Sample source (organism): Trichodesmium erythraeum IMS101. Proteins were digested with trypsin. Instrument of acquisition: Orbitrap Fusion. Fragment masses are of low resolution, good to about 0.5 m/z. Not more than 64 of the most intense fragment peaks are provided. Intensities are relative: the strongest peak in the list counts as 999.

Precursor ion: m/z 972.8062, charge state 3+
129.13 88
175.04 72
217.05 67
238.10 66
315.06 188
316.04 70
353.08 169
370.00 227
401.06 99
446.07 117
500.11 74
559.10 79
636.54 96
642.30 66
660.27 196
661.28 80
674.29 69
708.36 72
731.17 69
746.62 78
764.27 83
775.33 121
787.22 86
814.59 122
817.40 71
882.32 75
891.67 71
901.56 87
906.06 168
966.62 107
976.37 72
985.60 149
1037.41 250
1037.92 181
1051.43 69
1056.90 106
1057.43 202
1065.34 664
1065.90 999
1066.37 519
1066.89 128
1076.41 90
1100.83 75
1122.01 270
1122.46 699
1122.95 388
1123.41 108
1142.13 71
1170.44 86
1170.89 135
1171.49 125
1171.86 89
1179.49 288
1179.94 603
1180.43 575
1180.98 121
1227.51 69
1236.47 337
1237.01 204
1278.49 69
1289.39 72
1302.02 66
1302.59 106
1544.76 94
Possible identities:
1. AGADMIDIGGQSTRPGSEVVSIDEELNR, 90%
Modified residues: none; Precursor error: +1.3 ppm; Share of listed intensity explained: 41%; Observed mass: 2915.397 Da; Residues whose order the peaks leave open: A1-G2, A3-D4, G10-G16, E18-I22, E24-N27
Assignments: 129.13 = b2 | 175.04 = y1 | 315.06 = b4 | 446.07 = b5 | 559.10 = b6 | 642.30 = y5-18 | 660.27 = y5 | 661.28 = y5 13C | 674.29 = b7 | 764.27 = b16^2+ | 775.33 = y6 | 787.22 = b8 | 1037.41 = y19^2+ | 1057.43 = y9-17 | 1065.90 = y20^2+ | 1122.46 = y21^2+ | 1179.94 = y22^2+ | 1236.47 = y23^2+ | 1302.02 = y24^2+ | 1302.59 = y11